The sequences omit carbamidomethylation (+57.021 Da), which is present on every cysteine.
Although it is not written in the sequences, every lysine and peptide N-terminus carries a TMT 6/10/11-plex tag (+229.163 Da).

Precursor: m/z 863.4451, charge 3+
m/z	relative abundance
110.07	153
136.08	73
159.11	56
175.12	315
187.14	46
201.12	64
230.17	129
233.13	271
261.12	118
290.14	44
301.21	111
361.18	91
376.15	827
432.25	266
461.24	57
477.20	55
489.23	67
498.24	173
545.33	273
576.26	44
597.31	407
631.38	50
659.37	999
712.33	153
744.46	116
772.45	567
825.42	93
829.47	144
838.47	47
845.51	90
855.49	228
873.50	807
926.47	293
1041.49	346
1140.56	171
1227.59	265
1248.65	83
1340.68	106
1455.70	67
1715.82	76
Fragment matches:
175.12	y1
290.14	y2
361.18	y3
498.24	y4
597.31	y5
712.33	y6
825.42	y7
926.47	y8
1041.49	y9
1140.56	y10
1227.59	y11
1340.68	y12
1455.70	y13
1715.82	y15
301.21	b1
432.25	b2
545.33	b3
659.37	b4
772.45	b5
873.50	b6
1248.65	b9
855.49	b6-H2O
631.38	a4
744.46	a5
845.51	a6
201.12	internal-LS
233.13	internal-PY-CO
261.12	internal-PY
376.15	internal-PYD
477.20	internal-TPYD
489.23	internal-PYDL
576.26	internal-PYDLS
110.07	immonium H
136.08	immonium Y
230.17	tag ion
Proposed peptide: AMLNLTPYDLSVDTLDVHADR
Posterior probability: 0.99
Chemical formula: C110[13C]4H183N28[15N]O37S; Precursor error: -0.8 ppm; Share of listed intensity explained: 96%; From protein: AMP deaminase (NEMVEDRAFT_v1g188407, A7SD62); Residues: 203-223; Species: Nematostella vectensis; Neutral mass: 2587.313 Da; Order not shown by the fragments: P7-Y8

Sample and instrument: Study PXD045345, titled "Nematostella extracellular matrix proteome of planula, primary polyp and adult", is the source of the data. Sample: Nematostella vectensis. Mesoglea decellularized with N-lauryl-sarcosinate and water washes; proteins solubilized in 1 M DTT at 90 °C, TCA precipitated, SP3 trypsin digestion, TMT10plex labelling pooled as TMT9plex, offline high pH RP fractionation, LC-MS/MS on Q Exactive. Conditions of this sample: material: decellularized mesoglea (extracellular matrix). The protease here was trypsin. Recorded on Q Exactive.